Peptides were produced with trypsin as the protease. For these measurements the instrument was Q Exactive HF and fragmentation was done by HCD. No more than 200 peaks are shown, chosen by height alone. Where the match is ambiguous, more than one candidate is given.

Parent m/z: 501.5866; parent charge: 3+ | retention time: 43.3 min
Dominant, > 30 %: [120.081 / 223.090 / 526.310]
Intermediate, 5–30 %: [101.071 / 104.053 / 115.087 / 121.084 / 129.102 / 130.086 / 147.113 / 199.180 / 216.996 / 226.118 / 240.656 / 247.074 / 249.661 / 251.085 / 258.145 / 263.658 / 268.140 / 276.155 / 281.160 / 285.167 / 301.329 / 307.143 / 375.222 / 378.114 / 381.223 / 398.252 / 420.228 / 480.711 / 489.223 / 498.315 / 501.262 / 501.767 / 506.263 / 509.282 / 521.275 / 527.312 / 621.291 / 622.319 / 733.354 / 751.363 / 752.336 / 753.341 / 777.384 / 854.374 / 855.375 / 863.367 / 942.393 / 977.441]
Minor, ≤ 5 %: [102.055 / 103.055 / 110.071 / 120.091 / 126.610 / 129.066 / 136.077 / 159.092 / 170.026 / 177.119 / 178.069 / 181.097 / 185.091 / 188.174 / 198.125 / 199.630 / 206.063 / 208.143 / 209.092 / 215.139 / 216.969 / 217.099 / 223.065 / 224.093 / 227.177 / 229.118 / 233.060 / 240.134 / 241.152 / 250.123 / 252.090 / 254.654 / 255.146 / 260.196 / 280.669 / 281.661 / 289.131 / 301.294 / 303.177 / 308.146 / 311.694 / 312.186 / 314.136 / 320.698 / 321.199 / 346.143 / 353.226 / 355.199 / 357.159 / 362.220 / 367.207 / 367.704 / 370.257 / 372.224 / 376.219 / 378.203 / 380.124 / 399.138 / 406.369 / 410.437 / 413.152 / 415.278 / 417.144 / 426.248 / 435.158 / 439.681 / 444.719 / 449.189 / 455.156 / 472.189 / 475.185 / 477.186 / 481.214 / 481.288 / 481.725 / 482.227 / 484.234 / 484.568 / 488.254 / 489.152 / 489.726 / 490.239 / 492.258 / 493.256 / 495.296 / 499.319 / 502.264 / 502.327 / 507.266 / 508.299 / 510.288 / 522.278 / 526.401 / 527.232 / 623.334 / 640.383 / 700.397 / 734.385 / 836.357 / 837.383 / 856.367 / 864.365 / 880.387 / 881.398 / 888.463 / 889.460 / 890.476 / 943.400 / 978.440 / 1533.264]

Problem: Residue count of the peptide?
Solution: Peptide length = 12 residues.

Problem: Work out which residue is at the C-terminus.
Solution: Lysine (K).

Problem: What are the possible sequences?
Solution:
#1 QRIQPQMDMVEK - 99%

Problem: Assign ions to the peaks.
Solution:
m/z 101.071: a1
m/z 102.055: immonium E
m/z 104.053: immonium M
m/z 129.102: y1-H2O
m/z 130.086: y1-NH3
m/z 147.113: y1
m/z 199.630: b3++
m/z 254.654: b4-H2O++
m/z 255.146: b4-NH3++
m/z 258.145: y2-H2O
m/z 263.658: b4++
m/z 268.140: b2-NH3
m/z 276.155: y2
m/z 285.167: b2
m/z 303.177: b5-H2O++
m/z 312.186: b5++
m/z 346.143: internal-DMV
m/z 357.159: internal-PQM
m/z 367.207: b6-H2O++
m/z 370.257: a3
m/z 375.222: y3
m/z 376.219: b6++
m/z 378.114: internal-MDM
m/z 381.223: b3-NH3
m/z 398.252: b3
m/z 472.189: internal-PQMD
m/z 475.185: internal-DMVE
m/z 477.186: internal-MDMV
m/z 480.711: y8-NH3++
m/z 481.214: y8-NH3++ M+1
m/z 488.254: y4-H2O
m/z 489.223: y8++
m/z 489.726: y8++ M+1
m/z 490.239: b8-H2O++
m/z 498.315: a4
m/z 499.319: a4 M+1
m/z 506.263: y4
m/z 507.266: y4 M+1
m/z 508.299: b4-H2O
m/z 509.282: b4-NH3
m/z 510.288: b4-NH3 M+1
m/z 526.310: b4
m/z 527.312: b4 M+1
m/z 621.291: y5
m/z 734.385: b6-NH3
m/z 752.336: y6
m/z 753.341: y6 M+1
m/z 863.367: y7-NH3
m/z 864.365: y7-NH3 M+1
m/z 880.387: y7
m/z 977.441: y8
m/z 978.440: y8 M+1
Probably co-isolated: FCETTIGCK, charge 2, m/z 501.22; its peaks: y2 250.123, b2 251.085, y3 307.143, b3 380.124, y4 420.228, y5 521.275, y6 622.319, y7 751.363, y8 854.374